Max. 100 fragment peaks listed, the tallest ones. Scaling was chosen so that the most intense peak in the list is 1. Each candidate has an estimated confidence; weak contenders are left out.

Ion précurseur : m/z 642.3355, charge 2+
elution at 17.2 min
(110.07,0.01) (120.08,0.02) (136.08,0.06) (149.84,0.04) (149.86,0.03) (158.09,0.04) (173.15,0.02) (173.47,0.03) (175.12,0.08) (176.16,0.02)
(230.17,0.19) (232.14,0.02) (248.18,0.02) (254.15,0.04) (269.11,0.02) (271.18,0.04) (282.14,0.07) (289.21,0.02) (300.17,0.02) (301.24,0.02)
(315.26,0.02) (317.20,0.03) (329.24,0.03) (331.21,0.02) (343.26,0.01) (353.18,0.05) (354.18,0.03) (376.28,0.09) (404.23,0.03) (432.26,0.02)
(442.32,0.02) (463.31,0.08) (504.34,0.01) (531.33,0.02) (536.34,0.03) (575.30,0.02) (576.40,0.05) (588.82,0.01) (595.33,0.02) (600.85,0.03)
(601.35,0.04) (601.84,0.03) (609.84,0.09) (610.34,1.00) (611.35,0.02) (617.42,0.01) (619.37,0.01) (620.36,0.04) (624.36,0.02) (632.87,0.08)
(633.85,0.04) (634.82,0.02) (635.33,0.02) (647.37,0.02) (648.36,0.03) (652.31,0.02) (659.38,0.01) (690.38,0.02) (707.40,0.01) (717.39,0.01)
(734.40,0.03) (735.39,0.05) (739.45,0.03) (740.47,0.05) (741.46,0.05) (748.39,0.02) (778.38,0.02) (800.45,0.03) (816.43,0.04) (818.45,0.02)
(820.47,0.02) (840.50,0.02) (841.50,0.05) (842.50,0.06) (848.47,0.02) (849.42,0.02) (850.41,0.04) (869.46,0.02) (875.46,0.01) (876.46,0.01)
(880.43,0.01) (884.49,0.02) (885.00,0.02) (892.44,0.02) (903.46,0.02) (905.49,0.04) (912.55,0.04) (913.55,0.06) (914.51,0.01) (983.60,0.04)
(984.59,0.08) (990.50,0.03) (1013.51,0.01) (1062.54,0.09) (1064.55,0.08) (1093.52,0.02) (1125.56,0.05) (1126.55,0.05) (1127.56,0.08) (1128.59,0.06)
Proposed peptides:
1. [+229.1629]-SSPFSLGM[+15.9949]GR (fairly confident)
Molecular formula: C52[13C]4H91N14[15N]O17S
Backbone bonds with an ion: 8 of 9
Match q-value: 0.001
Order not shown by the fragments: P3-F4
Fragment matches: F immonium = 120.08, y1-NH3 = 158.09, y1 = 175.12, whole tag = 230.17, y2 = 232.14, a1 = 289.21, b1 = 317.20, b2 = 404.23, precursor-CH4SO²⁺ = 610.34, a4 = 620.36, b4 = 648.36, a5 = 707.40, b5-H2O = 717.39, b5 = 735.39, y8-CH4SO = 816.43, a6 = 820.47, b6 = 848.47, y8 = 880.43, y9-CH4SO = 903.46, b7 = 905.49

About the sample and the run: Species of origin: Chlamydomonas reinhardtii. Recorded for this sample: material: extracellular vesicles from culture medium. Protease for the digest: trypsin. Instrument used: Orbitrap Fusion. Fragmentation used: HCD.